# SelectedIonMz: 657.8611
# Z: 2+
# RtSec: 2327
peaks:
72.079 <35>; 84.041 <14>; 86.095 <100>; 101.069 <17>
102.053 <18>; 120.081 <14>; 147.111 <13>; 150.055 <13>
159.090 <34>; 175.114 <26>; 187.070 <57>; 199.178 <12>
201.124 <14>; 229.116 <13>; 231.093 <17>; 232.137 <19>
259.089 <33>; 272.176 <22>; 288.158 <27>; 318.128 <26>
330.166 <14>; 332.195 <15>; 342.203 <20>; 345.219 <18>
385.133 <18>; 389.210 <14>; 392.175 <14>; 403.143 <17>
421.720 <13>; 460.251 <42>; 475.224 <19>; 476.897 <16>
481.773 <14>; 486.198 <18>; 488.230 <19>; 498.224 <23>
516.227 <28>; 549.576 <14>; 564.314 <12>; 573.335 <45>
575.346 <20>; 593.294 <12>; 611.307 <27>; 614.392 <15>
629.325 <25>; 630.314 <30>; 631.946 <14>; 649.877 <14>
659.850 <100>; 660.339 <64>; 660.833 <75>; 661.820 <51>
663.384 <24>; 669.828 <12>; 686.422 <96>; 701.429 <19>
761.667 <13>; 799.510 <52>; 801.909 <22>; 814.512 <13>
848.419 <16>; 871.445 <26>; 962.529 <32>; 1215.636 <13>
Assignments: y2 at 232.137, y3 at 345.219, y4 at 460.251, y5 at 573.335, y6 at 686.422, y7 at 799.510, b2 at 187.070, b4 at 403.143, b5 at 516.227, b6 at 629.325, b4-H2O at 385.133, b5-H2O at 498.224, b6-H2O at 611.307, a5 at 488.230, internal TDL at 330.166, internal DLI at 342.203, immonium L/I at 86.095, immonium E at 102.053
Candidate: GETDLILIDLGR (99%)
Modified residues: none; Chemical formula: C57H99N15O20; Calculated monoisotopic mass: 1313.7191 Da; Precursor mass error: -8.7 ppm; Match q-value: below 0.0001; Source protein: Phosphoribosylformylglycinamidine synthase (purL, Q88P16); Species: Pseudomonas putida; Neutral mass: 1313.708 Da; Order taken from the database: G1-E2, T3-D4, G11-R12

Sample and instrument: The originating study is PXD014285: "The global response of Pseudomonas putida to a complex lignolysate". The material is from Pseudomonas putida KT2440. Protein digestion was performed with trypsin. MS used: 6550 iFunnel Q-TOF LC/MS.